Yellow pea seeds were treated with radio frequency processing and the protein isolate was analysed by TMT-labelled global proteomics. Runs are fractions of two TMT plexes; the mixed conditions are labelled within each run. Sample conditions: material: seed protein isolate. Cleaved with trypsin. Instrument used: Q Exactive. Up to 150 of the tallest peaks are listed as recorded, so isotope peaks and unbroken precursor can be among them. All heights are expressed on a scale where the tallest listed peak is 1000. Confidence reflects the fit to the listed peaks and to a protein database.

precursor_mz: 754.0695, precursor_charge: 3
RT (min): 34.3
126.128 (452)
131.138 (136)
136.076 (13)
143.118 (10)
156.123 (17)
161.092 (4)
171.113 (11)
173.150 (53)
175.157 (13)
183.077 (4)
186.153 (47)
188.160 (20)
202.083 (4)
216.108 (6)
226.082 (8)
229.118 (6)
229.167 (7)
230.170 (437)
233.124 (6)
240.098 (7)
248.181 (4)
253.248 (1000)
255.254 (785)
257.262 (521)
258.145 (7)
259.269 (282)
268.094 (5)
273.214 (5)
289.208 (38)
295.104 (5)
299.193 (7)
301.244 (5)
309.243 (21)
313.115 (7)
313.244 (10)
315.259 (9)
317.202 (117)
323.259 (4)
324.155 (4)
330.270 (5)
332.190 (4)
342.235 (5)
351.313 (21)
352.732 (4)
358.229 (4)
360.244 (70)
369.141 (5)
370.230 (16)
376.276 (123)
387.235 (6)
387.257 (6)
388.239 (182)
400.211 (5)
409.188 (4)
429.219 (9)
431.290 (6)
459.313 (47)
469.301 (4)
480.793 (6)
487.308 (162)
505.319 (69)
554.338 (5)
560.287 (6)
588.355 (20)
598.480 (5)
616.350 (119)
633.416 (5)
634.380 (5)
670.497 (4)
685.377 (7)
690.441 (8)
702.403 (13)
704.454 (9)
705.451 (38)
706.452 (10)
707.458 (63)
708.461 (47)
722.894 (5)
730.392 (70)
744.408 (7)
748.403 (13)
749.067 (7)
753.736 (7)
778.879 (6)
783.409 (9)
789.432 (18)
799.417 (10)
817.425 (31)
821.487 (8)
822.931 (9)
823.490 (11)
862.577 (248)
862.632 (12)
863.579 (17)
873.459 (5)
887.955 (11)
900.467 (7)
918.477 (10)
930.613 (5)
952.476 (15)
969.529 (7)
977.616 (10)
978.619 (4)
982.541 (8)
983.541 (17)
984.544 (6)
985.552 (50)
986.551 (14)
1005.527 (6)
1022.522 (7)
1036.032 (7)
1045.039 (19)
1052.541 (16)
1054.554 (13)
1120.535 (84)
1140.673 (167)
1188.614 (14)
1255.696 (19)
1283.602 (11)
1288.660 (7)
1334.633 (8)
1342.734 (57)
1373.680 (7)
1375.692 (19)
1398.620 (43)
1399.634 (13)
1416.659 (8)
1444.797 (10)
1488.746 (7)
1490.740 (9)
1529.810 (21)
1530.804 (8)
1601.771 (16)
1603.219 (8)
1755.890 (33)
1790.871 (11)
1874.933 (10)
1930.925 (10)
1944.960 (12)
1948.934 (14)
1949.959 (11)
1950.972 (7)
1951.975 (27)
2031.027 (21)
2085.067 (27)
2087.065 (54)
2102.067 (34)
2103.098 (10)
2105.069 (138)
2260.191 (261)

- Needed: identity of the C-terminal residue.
  Lysine, written K.

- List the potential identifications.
  [TMT6plex]-SAVENSTSDYDK[TMT6plex]EK[TMT6plex]
ID confidence: 99%

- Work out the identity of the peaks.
  reporter at 126.128 | reporter at 131.138 | immonium Y at 136.076 | intact tag at 230.170 | a1 at 289.208 | b1 at 317.202 | a2 at 360.244 | b2-H2O at 370.230 | y1 at 376.276 | b2 at 388.239 | a3 at 459.313 | b3-H2O at 469.301 | y4-NH3++ at 480.793 | b3 at 487.308 | y2 at 505.319 | a4 at 588.355 | b4 at 616.350 | a5 at 702.403 | b5 at 730.392 | a6 at 789.432 | b6-H2O at 799.417 | b6 at 817.425 | y10++ at 822.931 | y3 at 862.577 | y3 13C at 863.579 | b7-H2O at 900.467 | b7 at 918.477 | b9 at 1120.535 | y5 at 1140.673 | y6 at 1255.696 | b10 at 1283.602 | y7 at 1342.734 | b11 at 1398.620 | b11 13C at 1399.634 | b12 at 1755.890 | precursor at 2260.191

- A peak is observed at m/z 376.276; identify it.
  You are looking at y1 at m/z 376.276, which corresponds to the last residue (K), charge 1+.

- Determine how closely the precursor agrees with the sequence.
  The error is +1.2 ppm, given a calculated m/z of 754.0686.

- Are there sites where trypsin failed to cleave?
  Count: 1. Location: after K12.